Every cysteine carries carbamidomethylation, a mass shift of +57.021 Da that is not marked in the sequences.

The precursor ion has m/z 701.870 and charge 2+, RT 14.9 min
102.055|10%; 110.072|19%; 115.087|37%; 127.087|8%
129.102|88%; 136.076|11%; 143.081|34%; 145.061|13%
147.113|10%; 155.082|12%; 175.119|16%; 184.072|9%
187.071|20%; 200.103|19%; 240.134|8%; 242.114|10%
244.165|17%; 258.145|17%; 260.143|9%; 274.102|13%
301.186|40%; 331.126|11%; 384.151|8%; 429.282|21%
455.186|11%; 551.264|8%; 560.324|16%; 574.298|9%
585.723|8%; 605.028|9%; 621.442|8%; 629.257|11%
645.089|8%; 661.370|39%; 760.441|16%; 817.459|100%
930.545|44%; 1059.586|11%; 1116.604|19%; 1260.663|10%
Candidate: AAGSGELGVTMKGPK
Chance of being right: 99%
Alternatives: none in contention
Mods: none
Calculated mass: 1401.7286 Da
Share of listed intensity explained: 83%
Taxon: Homo sapiens
Neutral mass: 1401.725 Da
Residues the ladder does not order: none
Annotated peaks: 102.055 E immonium, 115.087 a2, 127.087 GP-28 internal, 129.102 y1-18, 143.081 b2, 145.061 GS internal, 147.113 y1, 155.082 GP internal, 187.071 GE internal, 200.103 b3, 240.134 GVT-18 internal, 244.165 y2, 258.145 GVT internal, 260.143 MK internal, 274.102 SGE internal, 301.186 y3, 331.126 GSGE internal, 429.282 y4, 455.186 b6-18, 560.324 y5, 661.370 y6, 760.441 y7, 817.459 y8, 930.545 y9, 1059.586 y10, 1116.604 y11, 1260.663 y13

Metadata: The analysed material came from Homo sapiens. Recorded for this sample: material: peripheral blood mononuclear cells; treatment: untreated control; extract: nuclear proteins; method: Q Exactive LC-MS/MS. Cleaved with trypsin. These are HCD spectra.